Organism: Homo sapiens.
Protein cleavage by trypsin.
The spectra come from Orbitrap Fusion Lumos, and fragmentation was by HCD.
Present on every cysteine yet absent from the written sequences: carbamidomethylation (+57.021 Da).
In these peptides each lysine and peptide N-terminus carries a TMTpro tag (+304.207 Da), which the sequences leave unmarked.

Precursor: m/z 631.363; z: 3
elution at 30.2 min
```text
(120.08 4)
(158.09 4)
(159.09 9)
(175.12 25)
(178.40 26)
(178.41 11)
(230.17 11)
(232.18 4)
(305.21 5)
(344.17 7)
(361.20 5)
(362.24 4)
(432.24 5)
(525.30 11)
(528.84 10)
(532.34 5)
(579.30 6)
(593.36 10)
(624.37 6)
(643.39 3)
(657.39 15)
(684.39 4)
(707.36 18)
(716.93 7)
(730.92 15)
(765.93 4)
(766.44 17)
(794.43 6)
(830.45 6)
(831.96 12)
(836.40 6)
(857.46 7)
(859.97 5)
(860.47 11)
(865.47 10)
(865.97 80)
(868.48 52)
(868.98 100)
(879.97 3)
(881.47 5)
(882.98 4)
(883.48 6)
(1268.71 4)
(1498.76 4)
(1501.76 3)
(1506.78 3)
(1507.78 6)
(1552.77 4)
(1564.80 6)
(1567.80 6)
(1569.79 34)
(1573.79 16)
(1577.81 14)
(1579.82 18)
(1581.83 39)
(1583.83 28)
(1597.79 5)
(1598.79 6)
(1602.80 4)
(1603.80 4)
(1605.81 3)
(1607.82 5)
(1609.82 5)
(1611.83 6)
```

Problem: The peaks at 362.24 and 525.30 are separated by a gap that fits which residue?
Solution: The spacing of 163.06 matches tyrosine (Y), whose residue mass is 163.06.

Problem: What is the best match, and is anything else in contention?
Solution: {"GYVKEQFAWR": "99%"}

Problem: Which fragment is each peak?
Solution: y1 = 175.12, y2 = 361.20, y3 = 432.24, y4 = 579.30, y5 = 707.36, y6 = 836.40, y7 = 1268.71, y8^2 = 684.39, y9^2 = 765.93, b1 = 362.24, b2 = 525.30, b3 = 624.37, b4^2 = 528.84, b5^2 = 593.36, b6^2 = 657.39, b7^2 = 730.92, b8^2 = 766.44, y1-NH3 = 158.09, y2-NH3 = 344.17, imm. F = 120.08, imm. W = 159.09, whole tag = 305.21